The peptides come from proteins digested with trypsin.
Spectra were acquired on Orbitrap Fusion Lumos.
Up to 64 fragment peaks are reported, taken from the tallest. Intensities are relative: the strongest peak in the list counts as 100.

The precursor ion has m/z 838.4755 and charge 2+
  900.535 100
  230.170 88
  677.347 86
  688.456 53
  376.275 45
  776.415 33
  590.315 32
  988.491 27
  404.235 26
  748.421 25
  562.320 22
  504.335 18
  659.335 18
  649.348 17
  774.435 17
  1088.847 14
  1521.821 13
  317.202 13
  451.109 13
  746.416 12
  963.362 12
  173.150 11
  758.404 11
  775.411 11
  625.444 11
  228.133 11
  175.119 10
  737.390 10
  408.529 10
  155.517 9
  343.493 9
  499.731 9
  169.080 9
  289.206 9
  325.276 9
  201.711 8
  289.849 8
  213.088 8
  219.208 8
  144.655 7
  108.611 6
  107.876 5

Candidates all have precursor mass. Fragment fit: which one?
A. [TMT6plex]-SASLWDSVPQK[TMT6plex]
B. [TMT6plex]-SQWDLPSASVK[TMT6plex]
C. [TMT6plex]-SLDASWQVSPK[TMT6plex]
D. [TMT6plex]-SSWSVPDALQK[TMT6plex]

Answer D: [TMT6plex]-SSWSVPDALQK[TMT6plex].

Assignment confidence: 0.99
Fragment ions: y1 (376.275) | y2 (504.335) | y4 (688.456) | y6 (900.535) | b1 (317.202) | b2 (404.235) | b3 (590.315) | b4 (677.347) | b5 (776.415) | b7 (988.491) | b4-H2O (659.335) | b5-H2O (758.404) | a1 (289.206) | a3 (562.320) | a4 (649.348) | a5 (748.421) | int(PD) (213.088) | intact tag (230.170)